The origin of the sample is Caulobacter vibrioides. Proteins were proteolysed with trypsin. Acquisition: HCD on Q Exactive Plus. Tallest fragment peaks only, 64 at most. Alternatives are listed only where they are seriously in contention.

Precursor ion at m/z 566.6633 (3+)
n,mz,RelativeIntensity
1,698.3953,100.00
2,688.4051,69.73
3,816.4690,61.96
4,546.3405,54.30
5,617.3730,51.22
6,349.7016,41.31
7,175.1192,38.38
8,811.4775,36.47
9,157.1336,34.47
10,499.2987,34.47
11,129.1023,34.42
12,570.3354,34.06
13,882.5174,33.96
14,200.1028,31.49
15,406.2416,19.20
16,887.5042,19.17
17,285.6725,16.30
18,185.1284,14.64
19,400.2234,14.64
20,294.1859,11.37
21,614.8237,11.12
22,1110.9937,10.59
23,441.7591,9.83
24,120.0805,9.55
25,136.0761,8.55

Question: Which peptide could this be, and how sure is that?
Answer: RLTQAQLAQAAGVSKR (firm, 99%)

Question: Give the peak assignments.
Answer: y1 (175.12), y5 (546.34), y6 (617.37), y7 (688.41), y8 (816.47), y9 (887.50), b4 (499.30), b5 (570.34), b5(2+) (285.67), b6 (698.40), b6(2+) (349.70), b7 (811.48), b7(2+) (406.24), b8 (882.52), b8(2+) (441.76), y8-17(2+) (400.22), internal LA-28 (157.13), internal LA (185.13), internal QA (200.10)

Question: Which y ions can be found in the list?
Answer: y1, y5, y6, y7, y8 and y9.

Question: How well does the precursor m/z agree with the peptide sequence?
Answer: With a calculated m/z of 566.6638, the error comes to -0.9 ppm.

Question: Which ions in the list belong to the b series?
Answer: b4, b5, b6, b7 and b8.